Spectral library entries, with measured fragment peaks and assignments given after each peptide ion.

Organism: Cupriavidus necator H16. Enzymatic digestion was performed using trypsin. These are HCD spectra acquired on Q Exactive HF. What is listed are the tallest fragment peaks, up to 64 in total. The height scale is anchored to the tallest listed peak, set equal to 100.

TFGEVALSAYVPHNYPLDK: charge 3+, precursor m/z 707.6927
221.129 / 100 a2
983.495 / 75 y8
249.123 / 24 b2
1403.696 / 18 y12
472.277 / 15 y4
286.140 / 14 int. GEV
492.250 / 13 y8^2
1245.626 / 13 y10
306.145 / 12 b3
1082.564 / 11 y9
357.177 / 11 int. GEVA
322.140 / 10 int. SAY
187.071 / 9 int. GE
1316.667 / 9 y11
435.188 / 8 b4
749.383 / 8 y6
334.140 / 7 int. FGE
702.351 / 7 y12^2
837.387 / 7
847.444 / 7
262.140 / 7 y2
171.113 / 6 int. VA
946.515 / 6
794.412 / 6 y14^2
512.225 / 6 int. PHNY
201.124 / 6 int. LS
886.442 / 6 y7
157.134 / 6 int. AL-28
147.113 / 6 y1
242.150 / 5
932.523 / 5
254.150 / 5 int. ALS-18
506.262 / 5
185.165 / 5
1059.599 / 5
209.661 / 5
965.482 / 5 y8-18
635.340 / 5 y5
325.187 / 4
175.119 / 4
355.234 / 4
272.160 / 4 int. ALS
936.982 / 4 y17^2
758.894 / 4 y13^2
417.176 / 4 b4-18
177.102 / 4 int. FG-28
229.118 / 4 int. EV
407.193 / 4 a4
1516.784 / 4 y13
176.107 / 4
497.235 / 4
442.265 / 4
159.076 / 4 int. SA
185.129 / 4 int. AL
211.144 / 3 int. PL
213.160 / 3
235.119 / 3 int. PH
205.098 / 3 int. FG
183.113 / 3 int. LS-18
300.155 / 3 int. EVA
214.119 / 3
843.950 / 3 y15^2
235.108 / 3 int. AY
876.401 / 3
Est. probability: 99%

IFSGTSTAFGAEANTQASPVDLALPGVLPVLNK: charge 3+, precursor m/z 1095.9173
936.588 / 100 y9
570.361 / 38 y5
312.155 / 19 int. PVD
1049.672 / 17 y10
683.445 / 12 y6
1120.709 / 12 y11
1544.941 / 11 y15
496.276 / 9 int. PVDLA
425.238 / 7 int. PVDL
399.187 / 6 int. SPVD
261.156 / 6 b2
468.797 / 6 y9^2
367.234 / 6 int. LPGV
254.150 / 6 int. PGV
1348.820 / 5 y13
747.368 / 5 b8-18
676.439 / 5
374.240 / 5 y3
1741.805 / 5 b18
609.362 / 5 int. PVDLAL
839.534 / 5 y8
1723.794 / 5 b18-18
765.379 / 5 b8
583.309 / 4
912.447 / 4 b9
563.355 / 4 int. PGVLPV
1169.548 / 4 b12
894.435 / 4 b9-18
1654.775 / 4 b17
729.356 / 4
1040.506 / 4 b11
919.566 / 4 y9-17
1631.979 / 3 y16
300.155 / 3 int. DLA
1233.794 / 3 y12
1422.612 / 3
995.468 / 3
1240.587 / 3 b13
1455.676 / 3 b15
339.239 / 3
1022.492 / 3 b11-18
233.165 / 3 a2
397.244 / 3
512.272 / 3
1151.534 / 2 b12-18
1637.760 / 2 b17-18+i
310.212 / 2 int. VLP
424.255 / 2 int. PVLN
634.282 / 2
1706.779 / 2
876.426 / 2
1354.626 / 2 b14
565.300 / 2
799.467 / 2
1636.763 / 2 b17-18
997.485 / 2
676.335 / 2 b7-18
557.341 / 2
468.281 / 2
1358.633 / 2
827.888 / 2
1583.735 / 2 b16
918.578 / 2
1421.737 / 2
Est. probability: 99%

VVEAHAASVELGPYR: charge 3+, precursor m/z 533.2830
492.257 / 100 y4
605.341 / 59 y5
171.149 / 48 a2
136.076 / 36 immonium Y
618.357 / 35
734.384 / 34 y6
993.502 / 29 b10
435.235 / 29 y3
765.389 / 27 b8
747.379 / 25 b8-18
199.144 / 20 b2
590.245 / 18
175.119 / 18 y1
846.443 / 17 b9-18
218.121 / 17 y3^2
991.521 / 16 y9
1062.559 / 15 y10
678.357 / 14 b7
920.484 / 13 y8
503.330 / 13
607.316 / 12 b6
298.140 / 11
141.102 / 11
246.632 / 11 y4^2
700.351 / 11 y13^2
600.309 / 10 y11^2
209.104 / 10 int. AH
731.443 / 10
749.886 / 10 y14^2
338.146 / 9 int. EAH
147.113 / 9
404.262 / 8
409.183 / 8 int. EAHA
795.362 / 8
338.182 / 8 y2
129.102 / 8
536.284 / 8 b5
475.229 / 7 y4-17
666.321 / 7
716.374 / 7 y6-18
864.459 / 7 b9
753.309 / 7
169.097 / 7
248.160 / 7
490.262 / 7
480.220 / 7
691.347 / 7 y13-18^2
461.204 / 6
239.095 / 6
648.310 / 6
833.452 / 6 y7
751.370 / 6
845.484 / 6
229.118 / 6 int. VE
894.432 / 6
293.113 / 5
215.139 / 5
155.081 / 5 int. GP
120.081 / 5
201.124 / 5 int. VE-28
173.129 / 5
265.118 / 5
567.250 / 5
197.129 / 5
Est. probability: 99%